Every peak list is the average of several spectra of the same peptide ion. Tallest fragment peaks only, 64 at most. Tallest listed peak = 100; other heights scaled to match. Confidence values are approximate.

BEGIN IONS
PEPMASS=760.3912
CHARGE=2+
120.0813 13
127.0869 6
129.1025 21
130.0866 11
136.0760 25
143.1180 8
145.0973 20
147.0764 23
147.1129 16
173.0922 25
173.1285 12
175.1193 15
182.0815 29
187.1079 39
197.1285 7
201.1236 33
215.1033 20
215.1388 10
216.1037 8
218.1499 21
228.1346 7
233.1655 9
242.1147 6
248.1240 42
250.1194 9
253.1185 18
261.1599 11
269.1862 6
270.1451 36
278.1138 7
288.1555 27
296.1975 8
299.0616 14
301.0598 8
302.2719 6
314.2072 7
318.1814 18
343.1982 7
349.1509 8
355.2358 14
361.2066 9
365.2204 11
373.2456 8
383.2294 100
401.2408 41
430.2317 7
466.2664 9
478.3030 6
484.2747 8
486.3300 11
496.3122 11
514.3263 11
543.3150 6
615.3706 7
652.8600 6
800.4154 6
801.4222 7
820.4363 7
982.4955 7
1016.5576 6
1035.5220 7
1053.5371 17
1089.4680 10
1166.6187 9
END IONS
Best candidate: ATSGLLGSHASAITAY
Confidence: confident, 99%
Lower-ranked matches: none found
Formula: C66H106N18O23
Calculated monoisotopic mass: 1518.7678 Da
Intensity explained: 18%
Fragment assignments:
182.0815 → y(1)
253.1185 → y(2)
173.0922 → b(2)
430.2317 → b(5)
543.3150 → b(6)
982.4955 → b(11)
1053.5371 → b(12)
1166.6187 → b(13)
242.1147 → b(3)-18
1035.5220 → b(12)-18
145.0973 → a(2)
136.0760 → imm(Y)

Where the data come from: Species sampled: Escherichia coli. Fragmentation was carried out by HCD.